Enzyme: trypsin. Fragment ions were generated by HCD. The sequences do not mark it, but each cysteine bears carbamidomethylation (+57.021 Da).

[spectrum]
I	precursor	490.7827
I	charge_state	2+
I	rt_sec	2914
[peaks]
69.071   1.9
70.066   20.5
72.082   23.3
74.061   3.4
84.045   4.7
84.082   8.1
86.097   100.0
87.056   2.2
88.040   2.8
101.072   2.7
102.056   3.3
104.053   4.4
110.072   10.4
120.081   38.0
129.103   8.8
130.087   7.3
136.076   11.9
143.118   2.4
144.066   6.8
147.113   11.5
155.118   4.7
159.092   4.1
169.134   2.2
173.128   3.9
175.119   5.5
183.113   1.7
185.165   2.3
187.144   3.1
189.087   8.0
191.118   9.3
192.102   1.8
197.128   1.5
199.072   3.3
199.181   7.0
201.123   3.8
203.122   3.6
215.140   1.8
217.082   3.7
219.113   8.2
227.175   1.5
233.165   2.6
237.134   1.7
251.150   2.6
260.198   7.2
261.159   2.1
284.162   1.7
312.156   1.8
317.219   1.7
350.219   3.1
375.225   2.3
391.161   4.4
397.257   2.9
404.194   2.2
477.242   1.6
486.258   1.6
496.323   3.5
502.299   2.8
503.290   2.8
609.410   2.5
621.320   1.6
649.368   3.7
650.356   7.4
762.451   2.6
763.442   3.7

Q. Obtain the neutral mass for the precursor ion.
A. 979.551 Da, found by subtracting 1.00728 from the m/z and multiplying the difference by 2.

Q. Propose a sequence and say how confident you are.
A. FALFANAVK
Est. probability: 0.99
Lower-ranked matches: none

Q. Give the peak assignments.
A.
72.082: imm(V)
84.082: imm(K-NH3)
86.097: imm(L/I)
87.056: imm(N)
120.081: imm(F)
129.103: y1-H2O
130.087: y1-NH3
147.113: y1
191.118: a2
219.113: b2
233.165: internal LF-CO
261.159: internal LF
317.219: y3
404.194: internal FANA
502.299: y5
649.368: y6
762.451: y7

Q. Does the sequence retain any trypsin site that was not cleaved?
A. There are none.

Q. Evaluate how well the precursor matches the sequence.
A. The error is +1.8 ppm relative to the theoretical m/z of 490.7818.

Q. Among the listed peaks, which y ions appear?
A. y1, y3, y5, y6 and y7.

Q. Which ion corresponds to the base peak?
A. m/z 86.097 = imm(L/I); the immonium ion of leucine or isoleucine.